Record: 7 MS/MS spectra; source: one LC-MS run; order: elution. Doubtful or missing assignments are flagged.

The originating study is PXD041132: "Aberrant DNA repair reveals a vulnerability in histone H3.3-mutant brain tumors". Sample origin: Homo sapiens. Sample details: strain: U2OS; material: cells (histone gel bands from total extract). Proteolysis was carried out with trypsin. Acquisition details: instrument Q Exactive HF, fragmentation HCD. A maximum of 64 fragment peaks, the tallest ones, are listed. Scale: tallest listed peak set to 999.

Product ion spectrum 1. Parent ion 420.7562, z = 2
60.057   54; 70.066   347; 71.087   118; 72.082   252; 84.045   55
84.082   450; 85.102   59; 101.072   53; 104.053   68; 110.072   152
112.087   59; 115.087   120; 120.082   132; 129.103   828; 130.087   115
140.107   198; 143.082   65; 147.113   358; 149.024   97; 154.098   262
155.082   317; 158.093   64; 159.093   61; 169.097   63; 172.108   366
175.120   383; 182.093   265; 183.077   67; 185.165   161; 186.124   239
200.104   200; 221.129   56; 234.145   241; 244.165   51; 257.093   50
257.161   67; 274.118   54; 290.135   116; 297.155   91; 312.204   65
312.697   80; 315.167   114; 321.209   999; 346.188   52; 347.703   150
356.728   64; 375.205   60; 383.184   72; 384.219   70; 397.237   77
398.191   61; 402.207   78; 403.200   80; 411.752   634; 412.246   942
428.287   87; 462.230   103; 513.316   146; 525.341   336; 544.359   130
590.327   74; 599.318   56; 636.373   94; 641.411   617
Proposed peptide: QAPGK[+56.0262]RK
Est. probability: 0.85
Chemical formula: C36H65N13O10 | Bonds covered: 4 of 6 | Organism: Homo sapiens
Ions assigned: 70.066 P immonium, 84.045 Q-NH3 immonium, 84.082 K-NH3 immonium, 101.072 a1, 112.087 R-NH3 immonium, 129.103 y1-H2O, 130.087 y1-NH3, 147.113 y1, 155.082 internal PG, 169.097 internal AP, 172.108 a2, 182.093 b2-H2O, 183.077 b2-NH3, 200.104 b2, 297.155 b3, 312.697 y5-NH3++, 321.209 y5++, 347.703 b6++, 356.728 y6++, 411.752 p-H2O++, 412.246 p-NH3++, 544.359 y4, 641.411 y5

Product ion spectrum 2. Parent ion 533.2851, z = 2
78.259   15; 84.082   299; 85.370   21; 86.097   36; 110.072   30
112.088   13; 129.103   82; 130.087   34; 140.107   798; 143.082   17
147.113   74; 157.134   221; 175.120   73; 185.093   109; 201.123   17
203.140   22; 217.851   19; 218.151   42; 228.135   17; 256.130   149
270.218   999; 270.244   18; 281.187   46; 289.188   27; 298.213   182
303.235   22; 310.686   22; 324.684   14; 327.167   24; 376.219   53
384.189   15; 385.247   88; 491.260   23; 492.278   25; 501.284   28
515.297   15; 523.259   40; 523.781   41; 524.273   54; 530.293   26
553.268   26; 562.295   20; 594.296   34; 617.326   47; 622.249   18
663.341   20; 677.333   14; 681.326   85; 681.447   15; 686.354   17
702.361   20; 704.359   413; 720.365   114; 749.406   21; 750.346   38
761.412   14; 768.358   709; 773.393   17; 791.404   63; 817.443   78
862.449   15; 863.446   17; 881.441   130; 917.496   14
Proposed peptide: K[+56.0262]LSSAM[+15.9949]SAAK
Est. probability: 0.90
Chemical formula: C44H80N12O16S | Bonds covered: 9 of 9 | Organism: Homo sapiens
Ions assigned: 84.082 K-NH3 immonium, 86.097 L/I immonium, 129.103 y1-H2O, 130.087 y1-NH3, 143.082 internal AA, 147.113 y1, 157.134 a1, 201.123 y2-NH3, 218.151 y2, 270.218 a2, 281.187 b2-NH3, 289.188 y3, 298.213 b2, 376.219 y4, 385.247 b3, 501.284 p-CH4SO++, 523.259 y5, 530.293 y6-CH4SO, 594.296 y6, 617.326 y7-CH4SO, 681.326 y7, 704.359 y8-CH4SO, 750.346 y8-H2O, 768.358 y8, 817.443 y9-CH4SO, 881.441 y9

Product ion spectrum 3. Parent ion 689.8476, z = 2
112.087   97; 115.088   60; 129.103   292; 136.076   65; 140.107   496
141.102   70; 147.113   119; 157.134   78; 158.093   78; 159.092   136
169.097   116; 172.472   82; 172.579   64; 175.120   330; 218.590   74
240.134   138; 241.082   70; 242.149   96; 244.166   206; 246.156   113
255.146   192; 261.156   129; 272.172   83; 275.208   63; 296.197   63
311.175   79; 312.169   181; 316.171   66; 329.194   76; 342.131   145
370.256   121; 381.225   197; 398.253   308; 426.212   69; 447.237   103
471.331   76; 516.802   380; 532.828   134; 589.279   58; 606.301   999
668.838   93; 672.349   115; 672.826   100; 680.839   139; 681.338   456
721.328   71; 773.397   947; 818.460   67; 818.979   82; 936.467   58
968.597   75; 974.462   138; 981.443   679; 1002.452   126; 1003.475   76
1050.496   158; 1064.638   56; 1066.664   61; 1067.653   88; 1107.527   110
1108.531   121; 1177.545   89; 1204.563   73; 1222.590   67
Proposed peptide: K[+56.0262]GRPYDYNGPR
Est. probability: 0.80
Other contenders: [+56.0262]-KGRPYDYNGPR, 0.05
The peaks do not settle the modification site.
Organism: Homo sapiens
Ions assigned, assuming the first: 112.087 R-NH3 immonium, 136.076 Y immonium, 157.134 a1, 158.093 y1-NH3, 175.120 y1, 242.149 b2, 255.146 y2-NH3, 272.172 y2, 312.169 y3-NH3, 329.194 y3, 370.256 a3, 381.225 b3-NH3, 398.253 b3, 426.212 y4-NH3, 589.279 y5-NH3, 606.301 y5, 680.839 p-H2O++, 681.338 p-NH3++, 721.328 y6, 773.397 b6, 936.467 b7, 981.443 y8, 1050.496 b8, 1107.527 b9, 1108.531 b9 M+1, 1177.545 y10-NH3

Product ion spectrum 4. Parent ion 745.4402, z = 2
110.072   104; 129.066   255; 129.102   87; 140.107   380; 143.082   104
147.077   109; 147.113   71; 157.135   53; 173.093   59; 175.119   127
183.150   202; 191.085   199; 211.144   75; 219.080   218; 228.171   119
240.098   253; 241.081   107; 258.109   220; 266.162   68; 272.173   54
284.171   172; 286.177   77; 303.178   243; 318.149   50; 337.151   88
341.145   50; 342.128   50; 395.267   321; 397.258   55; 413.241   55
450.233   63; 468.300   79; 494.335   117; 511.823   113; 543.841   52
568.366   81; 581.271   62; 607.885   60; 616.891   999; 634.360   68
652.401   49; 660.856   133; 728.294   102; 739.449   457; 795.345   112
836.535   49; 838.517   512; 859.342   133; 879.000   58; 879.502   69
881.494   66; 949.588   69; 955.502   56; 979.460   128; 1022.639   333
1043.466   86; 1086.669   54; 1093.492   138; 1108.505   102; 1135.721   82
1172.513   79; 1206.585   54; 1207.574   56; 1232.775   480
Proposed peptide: EQPLK[+56.0262]VSK[+56.0262]ALHK
Est. probability: 0.90
Chemical formula: C68H116N18O19 | Bonds covered: 8 of 11 | Organism: Bos taurus
Ions assigned: 110.072 H immonium, 129.102 y1-H2O, 147.113 y1, 183.150 internal PL-CO, 211.144 internal PL, 240.098 b2-H2O, 241.081 b2-NH3, 258.109 b2, 266.162 y2-H2O, 284.171 y2, 337.151 b3-H2O, 395.267 internal PLK[+56.0262], 397.258 y3, 450.233 b4-H2O, 494.335 internal PLK[+56.0262]V, 511.823 y8++, 568.366 y9++, 607.885 y10-H2O++, 616.891 y10++, 634.360 b5-H2O, 739.449 y6, 838.517 y7, 1022.639 y8, 1135.721 y9, 1232.775 y10

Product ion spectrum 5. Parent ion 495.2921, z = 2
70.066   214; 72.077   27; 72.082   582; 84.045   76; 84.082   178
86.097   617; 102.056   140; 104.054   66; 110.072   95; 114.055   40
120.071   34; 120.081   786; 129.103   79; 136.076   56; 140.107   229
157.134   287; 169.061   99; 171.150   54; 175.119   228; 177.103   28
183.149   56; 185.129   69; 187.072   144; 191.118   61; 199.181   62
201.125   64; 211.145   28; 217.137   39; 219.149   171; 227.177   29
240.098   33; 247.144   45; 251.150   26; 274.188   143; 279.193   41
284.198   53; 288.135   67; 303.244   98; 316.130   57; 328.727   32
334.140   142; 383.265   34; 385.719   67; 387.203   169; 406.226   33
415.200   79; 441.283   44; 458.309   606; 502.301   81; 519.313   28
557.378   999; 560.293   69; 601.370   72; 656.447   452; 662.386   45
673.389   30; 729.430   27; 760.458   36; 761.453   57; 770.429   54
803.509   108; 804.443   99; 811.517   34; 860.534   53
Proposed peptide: EGFVVK[+56.0262]VR
Est. probability: 0.90
Chemical formula: C46H76N12O12 | Bonds covered: 7 of 7
Ions assigned: 72.082 V immonium, 84.045 E-H2O immonium, 102.056 a1, 120.081 F immonium, 169.061 b2-H2O, 175.119 y1, 187.072 b2, 219.149 internal FV-CO, 247.144 internal FV, 274.188 y2, 279.193 y4++, 284.198 internal VK[+56.0262], 316.130 b3-H2O, 328.727 y5++, 334.140 b3, 383.265 internal VVK[+56.0262], 415.200 b4-H2O, 441.283 y3-NH3, 458.309 y3, 557.378 y4, 656.447 y5, 803.509 y6, 860.534 y7

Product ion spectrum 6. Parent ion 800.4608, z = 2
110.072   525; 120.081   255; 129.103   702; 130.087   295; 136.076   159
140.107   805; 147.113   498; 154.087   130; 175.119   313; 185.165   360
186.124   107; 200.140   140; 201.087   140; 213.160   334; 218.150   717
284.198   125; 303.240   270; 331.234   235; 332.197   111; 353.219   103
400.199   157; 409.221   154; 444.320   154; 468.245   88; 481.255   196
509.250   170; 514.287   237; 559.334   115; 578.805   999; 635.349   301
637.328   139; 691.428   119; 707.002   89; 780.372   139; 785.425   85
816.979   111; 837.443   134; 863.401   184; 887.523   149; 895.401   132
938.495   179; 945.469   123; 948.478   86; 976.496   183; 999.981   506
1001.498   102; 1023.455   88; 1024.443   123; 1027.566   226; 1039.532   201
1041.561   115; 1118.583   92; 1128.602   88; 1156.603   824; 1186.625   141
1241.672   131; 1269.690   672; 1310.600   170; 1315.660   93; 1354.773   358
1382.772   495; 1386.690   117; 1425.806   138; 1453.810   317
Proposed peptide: FK[+56.0262]ARPELEELLAK
Est. probability: 0.90
Chemical formula: C74H122N18O21 | Bonds covered: 8 of 12 | Organism: Homo sapiens
Ions assigned: 120.081 F immonium, 129.103 y1-H2O, 130.087 y1-NH3, 147.113 y1, 200.140 y2-H2O, 218.150 y2, 331.234 y3, 332.197 b2, 444.320 y4, 514.287 b8++, 559.334 b4, 578.805 b9++, 635.349 b10++, 785.425 b6, 1027.566 b8, 1128.602 a9, 1156.603 b9, 1269.690 b10, 1354.773 a11, 1382.772 b11, 1425.806 a12, 1453.810 b12

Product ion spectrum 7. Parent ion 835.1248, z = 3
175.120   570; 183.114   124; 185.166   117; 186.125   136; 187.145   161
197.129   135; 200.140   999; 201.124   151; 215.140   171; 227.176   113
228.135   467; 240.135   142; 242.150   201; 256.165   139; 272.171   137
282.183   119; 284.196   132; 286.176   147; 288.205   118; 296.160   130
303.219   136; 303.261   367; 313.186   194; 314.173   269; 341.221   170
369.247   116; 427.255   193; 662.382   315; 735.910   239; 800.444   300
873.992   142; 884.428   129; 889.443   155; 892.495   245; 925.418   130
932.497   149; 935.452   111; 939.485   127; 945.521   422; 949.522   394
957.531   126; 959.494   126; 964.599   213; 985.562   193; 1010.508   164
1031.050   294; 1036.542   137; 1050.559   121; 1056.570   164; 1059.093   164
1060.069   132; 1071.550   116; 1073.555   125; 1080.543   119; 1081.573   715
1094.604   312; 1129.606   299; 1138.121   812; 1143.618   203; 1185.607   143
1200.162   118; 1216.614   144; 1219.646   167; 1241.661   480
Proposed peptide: NILTYNK[+56.0262]EFPFDVQPVPLRR isolated at M+1
Est. probability: 0.90
Chemical formula: C117H180N30O31 | Bonds covered: 11 of 19 | Organism: Homo sapiens
Ions assigned: 175.120 y1, 187.145 internal LT-CO, 197.129 internal PV, 200.140 a2, 215.140 internal LT, 227.176 internal IL, 228.135 b2, 286.176 internal K[+56.0262]E-CO, 296.160 internal K[+56.0262]E-H2O, 314.173 internal K[+56.0262]E, 341.221 b3, 369.247 y6++, 662.382 y11++, 735.910 y12++, 800.444 y13++, 892.495 y14++, 949.522 y15++, 964.599 y8, 1031.050 y16++, 1081.573 y17++, 1129.606 y18-NH3++, 1138.121 y18++